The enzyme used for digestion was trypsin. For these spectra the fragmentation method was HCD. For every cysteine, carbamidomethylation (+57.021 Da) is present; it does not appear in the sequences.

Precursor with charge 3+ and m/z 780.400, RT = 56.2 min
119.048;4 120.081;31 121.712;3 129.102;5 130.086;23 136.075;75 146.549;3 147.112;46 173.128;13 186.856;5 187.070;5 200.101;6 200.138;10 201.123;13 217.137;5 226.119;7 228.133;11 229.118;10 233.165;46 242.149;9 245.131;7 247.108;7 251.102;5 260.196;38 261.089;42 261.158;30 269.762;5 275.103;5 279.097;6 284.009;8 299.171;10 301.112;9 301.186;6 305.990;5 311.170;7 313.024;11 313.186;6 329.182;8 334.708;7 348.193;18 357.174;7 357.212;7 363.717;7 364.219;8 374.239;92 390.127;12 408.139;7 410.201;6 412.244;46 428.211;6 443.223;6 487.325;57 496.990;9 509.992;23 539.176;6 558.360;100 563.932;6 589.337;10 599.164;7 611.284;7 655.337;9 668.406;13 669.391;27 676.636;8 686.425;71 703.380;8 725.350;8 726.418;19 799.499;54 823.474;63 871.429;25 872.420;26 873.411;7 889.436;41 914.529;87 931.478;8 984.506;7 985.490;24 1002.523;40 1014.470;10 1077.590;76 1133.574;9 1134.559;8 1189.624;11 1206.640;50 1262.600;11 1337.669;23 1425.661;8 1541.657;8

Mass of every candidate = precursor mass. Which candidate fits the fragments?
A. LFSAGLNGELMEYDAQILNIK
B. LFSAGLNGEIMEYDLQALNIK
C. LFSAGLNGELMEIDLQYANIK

Final answer: B, LFSAGLNGEIMEYDLQALNIK.

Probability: 99%
Marked peaks:
558.360  y5
374.239  y3
914.529  y8
1077.590  y9
136.075  immonium Y
686.425  y6
487.325  y4
799.499  y7
1206.640  y10
147.112  y1
233.165  a2
261.089  internal ME
889.436  b9
1002.523  b10
260.196  y2
120.081  immonium F
261.158  b2
669.391  y6-NH3
872.420  b9-NH3
871.429  b9-H2O
985.490  b10-NH3
1337.669  y11
130.086  y1-NH3
348.193  b3
201.123  internal DL-CO
390.127  internal EYD-H2O
1189.624  y10-NH3
228.133  internal LN
1262.600  b12
200.138  internal LN-CO
229.118  internal DL
299.171  internal ALN
589.337  b6
242.149  internal LQ
1133.574  b11
301.112  internal NGE
329.182  internal SAGL
703.380  b7
1425.661  b13
984.506  b10-H2O
357.174  internal DLQ
357.212  y3-NH3
408.139  internal EYD
245.131  internal IM
428.211  internal DLQA
279.097  internal YD
313.186  internal LQA
539.176  internal MEYD
200.101  internal QA
129.102  y1-H2O
187.070  internal GE
217.137  internal IM-CO
251.102  internal YD-CO